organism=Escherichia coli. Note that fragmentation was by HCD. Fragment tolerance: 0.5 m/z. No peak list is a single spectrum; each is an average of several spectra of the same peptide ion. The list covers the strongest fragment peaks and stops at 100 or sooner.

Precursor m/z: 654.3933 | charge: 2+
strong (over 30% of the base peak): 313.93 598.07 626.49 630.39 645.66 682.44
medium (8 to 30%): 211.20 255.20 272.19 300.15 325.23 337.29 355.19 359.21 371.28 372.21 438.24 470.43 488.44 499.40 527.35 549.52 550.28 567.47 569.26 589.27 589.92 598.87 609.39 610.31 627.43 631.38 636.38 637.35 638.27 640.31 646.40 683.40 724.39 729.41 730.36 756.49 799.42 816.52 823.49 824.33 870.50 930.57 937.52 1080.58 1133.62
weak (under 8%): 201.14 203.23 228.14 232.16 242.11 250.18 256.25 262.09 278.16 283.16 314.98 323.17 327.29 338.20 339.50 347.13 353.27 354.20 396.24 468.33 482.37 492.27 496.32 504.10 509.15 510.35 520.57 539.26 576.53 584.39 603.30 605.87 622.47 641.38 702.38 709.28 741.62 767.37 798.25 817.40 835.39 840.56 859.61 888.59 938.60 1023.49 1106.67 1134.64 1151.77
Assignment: LPGSLVDVRPVR
ID confidence: 0.99
Bond coverage: 9 of 11
From protein: Small ribosomal subunit protein bS1 (rpsA, P0AG67)
Protein positions: 131-142
Organism: Escherichia coli
Order not shown by the fragments: G3-S4, P10-V11
Assignments: 211.20 b2, 250.18 b3-H2O, 327.29 a4, 337.29 b4-H2O, 353.27 y3-H2O, 355.19 b4, 371.28 y3, 468.33 b5, 510.35 y4-NH3, 527.35 y4, 549.52 y10^2 or b6-H2O, 567.47 b6, 598.07 y11^2, 609.39 y5-NH3, 610.31 y5-NH3+i, 626.49 y5, 627.43 y5+i, 645.66 prec-H2O^2, 682.44 b7, 683.40 b7+i, 741.62 y6, 823.49 y7-NH3, 824.33 y7-NH3+i, 840.56 y7, 937.52 b9, 938.60 b9+i, 1133.62 b11, 1134.64 b11+i